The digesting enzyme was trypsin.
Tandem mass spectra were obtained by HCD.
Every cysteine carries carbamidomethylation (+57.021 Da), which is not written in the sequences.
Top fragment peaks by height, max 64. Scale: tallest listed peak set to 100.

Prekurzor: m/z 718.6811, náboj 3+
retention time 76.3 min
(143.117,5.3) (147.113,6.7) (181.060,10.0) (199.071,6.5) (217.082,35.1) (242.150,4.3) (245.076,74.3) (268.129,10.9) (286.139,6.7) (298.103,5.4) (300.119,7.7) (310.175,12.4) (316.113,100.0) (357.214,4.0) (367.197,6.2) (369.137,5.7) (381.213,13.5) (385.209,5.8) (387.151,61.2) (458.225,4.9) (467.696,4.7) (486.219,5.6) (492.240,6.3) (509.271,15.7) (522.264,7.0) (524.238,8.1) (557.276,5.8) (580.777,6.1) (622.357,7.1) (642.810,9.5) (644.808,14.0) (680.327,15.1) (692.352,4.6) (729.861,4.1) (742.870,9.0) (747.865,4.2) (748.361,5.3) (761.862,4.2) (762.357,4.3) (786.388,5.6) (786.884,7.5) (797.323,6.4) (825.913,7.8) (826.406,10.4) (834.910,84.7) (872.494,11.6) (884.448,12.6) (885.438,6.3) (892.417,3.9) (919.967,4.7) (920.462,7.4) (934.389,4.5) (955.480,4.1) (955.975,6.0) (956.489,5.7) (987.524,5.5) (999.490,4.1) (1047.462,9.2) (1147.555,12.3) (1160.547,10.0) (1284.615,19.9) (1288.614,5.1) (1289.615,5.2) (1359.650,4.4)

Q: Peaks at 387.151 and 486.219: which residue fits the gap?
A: Observed difference: 99.068. Matching residue: valine (V). Residue mass: 99.068.

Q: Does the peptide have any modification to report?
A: Negative.

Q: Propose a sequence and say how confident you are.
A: DEAAVPSTVHCDHLIQAYK (99%)

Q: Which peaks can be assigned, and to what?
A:
b3	316.113
y14^2+	834.910
b2	245.076
b4	387.151
a2	217.082
y10	1284.615
y4	509.271
y3	381.213
y15^2+	884.448
y2	310.175
y9	1147.555
y7	872.494
PST-H2O internal	268.129
y14-NH3^2+	826.406
y10^2+	642.810
y12^2+	742.870
y14-H2O^2+	825.913
y13^2+ M+1	786.884
y16^2+ M+1	920.462
y5	622.357
PSTVH internal	522.264
PST internal	286.139
y1	147.113
y4-NH3	492.240
y17^2+ M+1	955.975
VPST internal	385.209
b4-H2O	369.137
y13^2+	786.388
b5	486.219
y8	987.524
b3-H2O	298.103
a5	458.225
y16^2+	919.967
IQ internal	242.150
y17^2+	955.480

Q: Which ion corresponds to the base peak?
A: The ion at m/z 316.113 is b3, corresponding to the first 3 residues (DEA), charge 1+.

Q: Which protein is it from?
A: Aconitate hydratase A (AZI87_01405, A0A162GEI8, Bdellovibrio bacteriovorus), residues 87 to 105 (other genes whose proteins hold it: 3).

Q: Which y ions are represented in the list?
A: y1, y2, y3, y4, y5, y7, y8, y9, y10, y12, y13, y14, y15, y16 and y17.

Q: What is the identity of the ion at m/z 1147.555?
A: m/z 1147.555 is assigned as y9, that is, the last 9 residues (CDHLIQAYK), charge 1+.